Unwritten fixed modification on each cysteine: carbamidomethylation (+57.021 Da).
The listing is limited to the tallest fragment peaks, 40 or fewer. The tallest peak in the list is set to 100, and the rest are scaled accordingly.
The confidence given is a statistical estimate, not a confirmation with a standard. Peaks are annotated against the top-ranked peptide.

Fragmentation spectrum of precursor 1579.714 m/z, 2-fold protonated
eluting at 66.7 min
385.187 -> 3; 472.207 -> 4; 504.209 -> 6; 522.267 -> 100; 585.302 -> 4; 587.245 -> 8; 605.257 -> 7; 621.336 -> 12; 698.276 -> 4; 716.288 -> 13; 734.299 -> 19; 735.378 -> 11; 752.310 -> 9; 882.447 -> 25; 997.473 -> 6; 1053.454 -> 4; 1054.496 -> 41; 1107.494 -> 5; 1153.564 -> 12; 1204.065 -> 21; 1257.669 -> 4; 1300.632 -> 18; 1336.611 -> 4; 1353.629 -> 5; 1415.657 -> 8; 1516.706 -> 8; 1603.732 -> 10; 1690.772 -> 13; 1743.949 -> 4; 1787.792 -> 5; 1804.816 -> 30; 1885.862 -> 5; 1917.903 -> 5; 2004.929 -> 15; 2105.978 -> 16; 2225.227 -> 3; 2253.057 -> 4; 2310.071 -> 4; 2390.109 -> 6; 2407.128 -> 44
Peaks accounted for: 522.267: y4+; 621.336: y5+; 735.378: y6+; 882.447: y7+; 997.473: y8+; 1054.496: y9+; 1153.564: y10+; 1300.632: y11+; 1415.657: y12+; 1516.706: y13+; 1603.732: y14+; 1690.772: y15+; 1804.816: y16+; 1917.903: y17+; 2004.929: y18+; 2105.978: y19+; 2253.057: y20+; 2310.071: y21+; 2407.128: y22+; 1204.065: y22++; 752.310: b7+; 1053.454: b10+; 1787.792: y16-NH3+; 2390.109: y22-NH3+; 504.209: b5-H2O+; 605.257: b6-H2O+; 734.299: b7-H2O+; 1336.611: b13-H2O+
Putative IDs:
1. N(deam)FTGTTEPGFTSINSSTDFVGDFNVPSYR: 0.95
Modified residues: deamidation on N1 | Theoretical neutral mass: 3157.4153 Da | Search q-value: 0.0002 | Protein: Photosystem II extrinsic protein O (psbO, P10549) | Protein positions: 153-181 | Protein's organism: Synechocystis sp.

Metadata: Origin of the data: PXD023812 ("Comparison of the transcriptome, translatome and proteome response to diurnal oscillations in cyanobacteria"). Species sampled: Synechocystis sp. PCC 6803 substr. GT-I. Recorded for this sample: strain: PCC 6803 substrain GT-I; material: cells; medium: BG-11; setting: turbidostat photobioreactor, artificial day-night light regime, 7% CO2. Proteins were proteolysed with trypsin. The instrument in this experiment was Q Exactive HF; ions were fragmented by HCD.